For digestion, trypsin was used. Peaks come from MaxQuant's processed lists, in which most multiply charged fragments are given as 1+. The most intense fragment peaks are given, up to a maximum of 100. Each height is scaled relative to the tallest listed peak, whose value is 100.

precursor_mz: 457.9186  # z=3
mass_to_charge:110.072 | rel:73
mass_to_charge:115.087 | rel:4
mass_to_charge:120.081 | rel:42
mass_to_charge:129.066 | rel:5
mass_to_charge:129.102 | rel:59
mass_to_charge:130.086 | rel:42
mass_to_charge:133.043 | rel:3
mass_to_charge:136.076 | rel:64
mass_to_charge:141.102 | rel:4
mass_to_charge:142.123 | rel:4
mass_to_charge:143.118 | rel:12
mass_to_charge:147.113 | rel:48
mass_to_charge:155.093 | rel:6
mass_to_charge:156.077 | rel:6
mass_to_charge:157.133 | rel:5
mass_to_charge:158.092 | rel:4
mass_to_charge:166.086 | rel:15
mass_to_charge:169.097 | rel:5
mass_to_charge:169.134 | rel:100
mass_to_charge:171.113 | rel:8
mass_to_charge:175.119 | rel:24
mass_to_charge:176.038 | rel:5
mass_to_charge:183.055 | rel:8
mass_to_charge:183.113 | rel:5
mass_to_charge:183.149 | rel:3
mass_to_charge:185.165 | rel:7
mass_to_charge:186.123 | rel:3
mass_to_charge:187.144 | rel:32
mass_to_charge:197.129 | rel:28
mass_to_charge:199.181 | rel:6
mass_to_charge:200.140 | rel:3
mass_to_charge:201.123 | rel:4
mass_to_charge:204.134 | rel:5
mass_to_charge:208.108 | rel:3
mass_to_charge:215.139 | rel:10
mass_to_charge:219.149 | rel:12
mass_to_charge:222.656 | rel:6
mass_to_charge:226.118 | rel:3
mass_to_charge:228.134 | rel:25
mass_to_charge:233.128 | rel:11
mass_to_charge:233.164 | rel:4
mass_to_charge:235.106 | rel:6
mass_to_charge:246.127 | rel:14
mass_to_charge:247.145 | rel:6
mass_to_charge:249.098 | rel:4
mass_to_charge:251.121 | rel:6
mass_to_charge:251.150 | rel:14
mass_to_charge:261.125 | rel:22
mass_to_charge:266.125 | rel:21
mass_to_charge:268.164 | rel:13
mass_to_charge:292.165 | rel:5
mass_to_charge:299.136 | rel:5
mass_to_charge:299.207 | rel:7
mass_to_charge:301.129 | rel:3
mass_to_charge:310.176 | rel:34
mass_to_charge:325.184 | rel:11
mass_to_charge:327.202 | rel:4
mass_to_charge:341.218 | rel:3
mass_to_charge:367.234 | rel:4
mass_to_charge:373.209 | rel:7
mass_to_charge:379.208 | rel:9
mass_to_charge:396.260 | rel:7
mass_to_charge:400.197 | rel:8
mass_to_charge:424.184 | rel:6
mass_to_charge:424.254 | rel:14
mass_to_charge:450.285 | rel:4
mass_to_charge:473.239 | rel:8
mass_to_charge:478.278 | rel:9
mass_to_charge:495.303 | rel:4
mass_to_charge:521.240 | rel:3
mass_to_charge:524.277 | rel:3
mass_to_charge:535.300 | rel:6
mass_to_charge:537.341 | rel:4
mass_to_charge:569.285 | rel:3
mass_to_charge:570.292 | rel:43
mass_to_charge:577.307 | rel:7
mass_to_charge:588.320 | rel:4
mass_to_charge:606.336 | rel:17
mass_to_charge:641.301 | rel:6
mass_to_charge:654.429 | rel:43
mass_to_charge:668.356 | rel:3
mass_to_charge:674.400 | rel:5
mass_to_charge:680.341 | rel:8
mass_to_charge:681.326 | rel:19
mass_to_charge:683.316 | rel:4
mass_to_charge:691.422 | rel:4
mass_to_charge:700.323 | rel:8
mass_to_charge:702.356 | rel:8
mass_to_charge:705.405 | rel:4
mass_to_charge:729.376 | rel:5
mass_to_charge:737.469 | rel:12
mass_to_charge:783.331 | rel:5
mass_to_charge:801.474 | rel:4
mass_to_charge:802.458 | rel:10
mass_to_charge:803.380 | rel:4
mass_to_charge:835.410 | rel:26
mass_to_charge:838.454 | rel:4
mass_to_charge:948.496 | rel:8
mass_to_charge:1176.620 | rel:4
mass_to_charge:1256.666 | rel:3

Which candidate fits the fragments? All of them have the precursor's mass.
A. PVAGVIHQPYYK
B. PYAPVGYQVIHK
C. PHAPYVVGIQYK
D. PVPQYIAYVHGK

The answer is A, PVAGVIHQPYYK.

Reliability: 0.99
Fragment annotation: {"Imm-H": 110.07, "internal AG": 129.07, "y1-H2O": 129.10, "y1-NH3": 130.09, "Imm-Y": 136.08, "internal VA-CO": 143.12, "y1": 147.11, "a2": 169.13, "internal VA": 171.11, "b2": 197.13, "internal QP": 226.12, "internal VAG": 228.13, "internal PY-CO": 233.13, "internal IH": 251.15, "internal PY": 261.13, "internal HQ": 266.13, "b3": 268.16, "y2-H2O": 292.17, "y2": 310.18, "b4": 325.18, "internal VAGV": 327.20, "internal AGVI": 341.22, "internal IHQ": 379.21, "a5": 396.26, "internal PYY": 424.18, "b5": 424.25, "y3": 473.24, "internal VIHQ": 478.28, "b6": 537.34, "y4": 570.29, "y10^2+": 588.32, "b7": 674.40, "y5-NH3": 681.33, "b8": 802.46, "y6": 835.41, "y7": 948.50}